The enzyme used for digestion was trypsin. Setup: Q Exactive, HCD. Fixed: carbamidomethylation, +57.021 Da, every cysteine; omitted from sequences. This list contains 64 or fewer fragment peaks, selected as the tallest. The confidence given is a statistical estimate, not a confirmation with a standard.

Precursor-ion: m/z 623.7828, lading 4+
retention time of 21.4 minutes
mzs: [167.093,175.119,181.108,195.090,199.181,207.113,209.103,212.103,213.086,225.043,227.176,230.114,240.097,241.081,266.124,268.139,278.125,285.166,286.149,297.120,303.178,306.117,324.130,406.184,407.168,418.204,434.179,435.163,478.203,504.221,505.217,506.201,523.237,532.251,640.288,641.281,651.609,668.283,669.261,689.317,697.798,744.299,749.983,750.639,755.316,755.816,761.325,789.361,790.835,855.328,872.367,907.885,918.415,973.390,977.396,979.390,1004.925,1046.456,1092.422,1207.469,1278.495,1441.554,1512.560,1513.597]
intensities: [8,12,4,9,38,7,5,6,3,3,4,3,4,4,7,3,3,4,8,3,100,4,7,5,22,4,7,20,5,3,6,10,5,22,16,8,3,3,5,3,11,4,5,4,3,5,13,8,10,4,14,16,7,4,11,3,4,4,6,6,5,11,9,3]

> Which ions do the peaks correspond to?
y2	303.178
a2	199.181
y8^2	532.251
y10^2	640.288
y15^2	907.885
y14^2	872.367
y1	175.119
y11^2	697.798
y13^2	790.835
int. GH	195.090
y6-17	789.361
int. GH-28	167.093
y2-17	286.149
y7-17	918.415
int. EGH	324.130
int. GHA	266.124
int. HA	209.103
y12^2+i	755.816
y2-18	285.166
y17^2	1004.925
int. HA-28	181.108
y3	418.204
b2	227.176
int. TMRD	504.221
y12^2	755.316

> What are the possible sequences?
LIQEGHAYADDTDQETMRDQR
Confidence: confident, 99%

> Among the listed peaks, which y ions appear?
y1, y2, y3, y8, y10, y11, y12, y13, y14, y15 and y17.